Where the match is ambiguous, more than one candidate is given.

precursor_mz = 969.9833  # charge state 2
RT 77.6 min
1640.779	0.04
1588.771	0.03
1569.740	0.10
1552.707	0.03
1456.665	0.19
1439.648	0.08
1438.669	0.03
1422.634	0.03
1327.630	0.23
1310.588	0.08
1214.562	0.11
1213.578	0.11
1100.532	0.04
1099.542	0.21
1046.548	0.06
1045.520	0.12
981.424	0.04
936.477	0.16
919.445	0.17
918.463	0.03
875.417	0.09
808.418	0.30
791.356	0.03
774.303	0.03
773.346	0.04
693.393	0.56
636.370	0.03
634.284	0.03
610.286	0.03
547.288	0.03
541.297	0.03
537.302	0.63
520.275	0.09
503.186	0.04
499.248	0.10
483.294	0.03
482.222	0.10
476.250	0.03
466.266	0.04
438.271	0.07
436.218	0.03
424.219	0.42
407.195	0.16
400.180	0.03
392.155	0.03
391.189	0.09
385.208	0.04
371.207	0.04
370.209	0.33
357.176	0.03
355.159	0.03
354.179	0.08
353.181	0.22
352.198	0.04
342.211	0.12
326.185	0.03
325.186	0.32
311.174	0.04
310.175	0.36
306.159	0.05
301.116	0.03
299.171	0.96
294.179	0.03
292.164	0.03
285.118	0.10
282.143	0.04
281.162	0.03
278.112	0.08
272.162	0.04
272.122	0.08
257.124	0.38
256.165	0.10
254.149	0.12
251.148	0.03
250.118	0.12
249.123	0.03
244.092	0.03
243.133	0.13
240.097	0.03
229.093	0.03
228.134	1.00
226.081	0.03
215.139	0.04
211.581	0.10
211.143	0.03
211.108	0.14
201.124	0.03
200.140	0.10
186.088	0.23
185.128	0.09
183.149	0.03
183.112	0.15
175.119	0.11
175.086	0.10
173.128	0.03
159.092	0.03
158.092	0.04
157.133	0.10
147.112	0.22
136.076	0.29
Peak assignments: 147.112 is y1, 310.175 is y2, 424.219 is y3, 537.302 is y4, 636.370 is y5, 693.393 is y6, 808.418 is y7, 936.477 is y8, 1099.542 is y9, 1213.578 is y10, 1327.630 is y11, 1456.665 is y12, 1569.740 is y13, 1640.779 is y14, 228.134 is b2, 299.171 is b3, 370.209 is b4, 483.294 is b5, 292.164 is y2-H2O, 407.195 is y3-NH3, 520.275 is y4-NH3, 918.463 is y8-H2O, 919.445 is y8-NH3, 1310.588 is y11-NH3, 1438.669 is y12-H2O, 1439.648 is y12-NH3, 1552.707 is y13-NH3, 211.108 is b2-NH3, 281.162 is b3-H2O, 282.143 is b3-NH3, 352.198 is b4-H2O, 353.181 is b4-NH3, 466.266 is b5-NH3, 200.140 is a2, 342.211 is a4, 157.133 is AL-CO internal, 158.092 is NA-CO internal, 185.128 is AL internal, 186.088 is NA internal, 215.139 is LE-CO internal, 226.081 is EN-H2O internal, 229.093 is NN internal, 243.133 is LE internal, 244.092 is EN internal, 250.118 is NY-CO internal, 256.165 is AAL internal, 257.124 is NAA internal, 272.122 is DGV internal, 278.112 is NY internal, 301.116 is QDG internal, 357.176 is LEN internal, 385.208 is AALE internal, 392.155 is NNY internal, 400.180 is QDGV internal, 136.076 is immonium Y
Suggested sequence: LNAALENNYQDGVLNYK 99%
Modified residues: none
Calculated monoisotopic mass: 1937.9483 Da
Mass error: +1.9 ppm
Intensity explained: 77%
Cleavages seen: 15 of 16
Neutral mass: 1937.952 Da

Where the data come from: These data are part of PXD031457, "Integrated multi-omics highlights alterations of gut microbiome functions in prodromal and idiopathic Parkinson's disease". Conditions of this sample: organism: human gut metagenome; material: feces. Proteolysis was carried out with trypsin. The mass spectrometer was Q Exactive HF.